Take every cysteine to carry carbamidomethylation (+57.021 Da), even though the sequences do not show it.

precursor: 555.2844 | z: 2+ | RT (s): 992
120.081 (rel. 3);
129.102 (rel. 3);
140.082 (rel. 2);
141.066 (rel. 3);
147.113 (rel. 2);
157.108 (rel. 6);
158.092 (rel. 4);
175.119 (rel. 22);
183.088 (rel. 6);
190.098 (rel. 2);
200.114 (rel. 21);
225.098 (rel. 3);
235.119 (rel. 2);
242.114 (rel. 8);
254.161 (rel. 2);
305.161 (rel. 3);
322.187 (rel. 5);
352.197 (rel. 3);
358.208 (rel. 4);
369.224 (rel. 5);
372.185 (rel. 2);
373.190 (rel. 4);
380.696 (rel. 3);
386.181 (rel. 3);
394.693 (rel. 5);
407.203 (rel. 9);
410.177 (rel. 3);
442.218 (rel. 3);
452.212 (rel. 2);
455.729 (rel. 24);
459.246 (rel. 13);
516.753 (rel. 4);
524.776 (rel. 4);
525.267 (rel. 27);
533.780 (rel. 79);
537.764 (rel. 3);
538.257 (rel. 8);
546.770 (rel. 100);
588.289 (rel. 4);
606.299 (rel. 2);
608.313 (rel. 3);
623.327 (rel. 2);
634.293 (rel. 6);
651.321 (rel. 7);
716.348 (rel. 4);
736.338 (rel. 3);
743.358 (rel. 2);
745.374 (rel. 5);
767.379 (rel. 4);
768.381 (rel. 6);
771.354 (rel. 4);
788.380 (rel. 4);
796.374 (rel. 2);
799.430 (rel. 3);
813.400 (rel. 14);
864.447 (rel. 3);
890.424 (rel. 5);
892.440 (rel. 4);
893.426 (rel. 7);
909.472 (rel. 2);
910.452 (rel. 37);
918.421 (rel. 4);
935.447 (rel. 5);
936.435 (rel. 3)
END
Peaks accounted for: y1 (175.12); y2 (322.19); y3 (459.25); y4 (588.29); y5 (716.35); y6 (813.40); y6^2 (407.20); y7 (910.45); y7^2 (455.73); b1 (200.11); b5 (651.32); b6 (788.38); b6^2 (394.69); b7 (935.45); y1-18 (157.11); y1-17 (158.09); y2-17 (305.16); y3-17 (442.22); y6-17 (796.37); y7-18 (892.44); y7-17 (893.43); b5-17 (634.29); b6-17 (771.35); b6-17^2 (386.18); b7-17 (918.42); a5 (623.33); parent-17^2 (546.77); int(PPQE) (452.21); int(PPQEHF) (736.34); immonium F (120.08)
Best candidate: [+43.0058]-RPPQEHFR
Chance of being right: 0.99
Other candidates: none found
Formula: C48H72N18O13; Mass error: +1.5 ppm; Intensity explained: 60%; Backbone bonds with an ion: 7 of 7; Species: Homo sapiens

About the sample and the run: Organism(s): Homo sapiens. Sample details: clinical group: histologically normal; time: adult; material: CD4+ T cells; extract: basic reversed-phase peptide fractionation; method: basic reversed-phase fractionation, LTQ Orbitrap Elite; fraction: 12. Digestion was done with trypsin. Ion dissociation was performed by HCD.